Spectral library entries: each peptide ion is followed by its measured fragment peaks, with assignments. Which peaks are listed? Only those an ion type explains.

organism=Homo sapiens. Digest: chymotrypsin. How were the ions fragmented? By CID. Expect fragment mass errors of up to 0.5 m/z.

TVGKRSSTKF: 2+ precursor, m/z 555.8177
173.2 (0.06) = a2+
201.2 (0.03) = b2+
455.7 (0.18) = y8++
473.4 (1.00) = b9++
482.4 (0.13) = y4+
505.4 (0.02) = y9++
542.4 (0.02) = b5+
547.0 (0.26) = prec-H2O++
716.4 (0.02) = b7+
725.4 (0.04) = y6+
799.5 (0.08) = b8-H2O+
817.5 (0.04) = b8+
910.6 (0.15) = y8+
911.5 (0.03) = y8+ isotope
P(correct): 0.99